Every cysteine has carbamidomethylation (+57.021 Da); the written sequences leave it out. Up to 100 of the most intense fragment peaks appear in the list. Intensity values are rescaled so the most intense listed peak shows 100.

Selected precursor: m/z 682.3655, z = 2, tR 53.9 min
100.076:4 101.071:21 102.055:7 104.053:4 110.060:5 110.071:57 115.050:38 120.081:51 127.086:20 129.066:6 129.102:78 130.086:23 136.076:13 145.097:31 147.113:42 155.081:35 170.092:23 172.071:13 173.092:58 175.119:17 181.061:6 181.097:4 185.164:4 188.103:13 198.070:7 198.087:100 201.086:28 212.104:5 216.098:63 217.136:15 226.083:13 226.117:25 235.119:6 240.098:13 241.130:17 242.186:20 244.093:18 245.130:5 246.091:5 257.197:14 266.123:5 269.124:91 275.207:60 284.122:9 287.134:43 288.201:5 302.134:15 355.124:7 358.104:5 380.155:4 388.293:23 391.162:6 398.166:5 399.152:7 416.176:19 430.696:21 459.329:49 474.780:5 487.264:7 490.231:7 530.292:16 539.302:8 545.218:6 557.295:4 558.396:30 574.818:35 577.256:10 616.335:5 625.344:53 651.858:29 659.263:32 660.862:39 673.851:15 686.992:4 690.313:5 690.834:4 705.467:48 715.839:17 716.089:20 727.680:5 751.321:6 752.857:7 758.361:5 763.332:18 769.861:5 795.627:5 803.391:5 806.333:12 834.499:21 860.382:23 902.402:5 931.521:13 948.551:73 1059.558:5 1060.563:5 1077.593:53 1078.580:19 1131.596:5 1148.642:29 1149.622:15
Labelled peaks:
- y1 +K, 147.113
- y2 +K, 275.207
- y3 +L, 388.293
- y4 +A, 459.329
- y5 +V, 558.396
- y6 +F, 705.467
- y8 +NE, 948.551
- y8++, 474.780
- y9 +E, 1077.593
- y9++, 539.302
- y10++ +A, 574.818
- b2 +[Carbamyl]-TA, 216.098
- b3 +A, 287.134
- b4 +E, 416.176
- b6 +NE, 659.263
- b7 +F, 806.333
- y1-H2O, 129.102
- y1-NH3, 130.086
- y2-H2O, 257.197
- y8-NH3, 931.521
- y9-NH3, 1060.563
- y9-H2O++, 530.292
- y10-NH3, 1131.596
- b2-H2O, 198.087
- b3-H2O, 269.124
- b4-H2O, 398.166
- a2, 188.103
- prec-NH3++, 673.851
- internal-AE-CO, 173.092
- internal-AE, 201.086
- internal-EN-H2O, 226.083
- internal-LK, 242.186
- internal-EN, 244.093
- internal-NEF, 391.162
- internal-NEFV, 490.231
- imm E, 102.055
- imm F, 120.081
Likeliest peptide: [Carbamyl]-TAAENEFVALKK
Estimated confidence: 99%
PTMs: carbamylation on the N-terminus
Theoretical neutral mass: 1362.7143 Da
Error: +1.6 ppm
Explained intensity: 58%
Backbone bonds with an ion: 9 of 11
Source protein: Keratin, type II cytoskeletal 75 (KRT75, O95678)
Position in protein: 247-258
Taxon: Homo sapiens
Measured neutral mass: 1362.716 Da
Residues whose order the peaks leave open: T1-A2, N5-E6

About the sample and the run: Species: Homo sapiens. Protein cleavage by trypsin. Spectra were acquired by HCD fragmentation.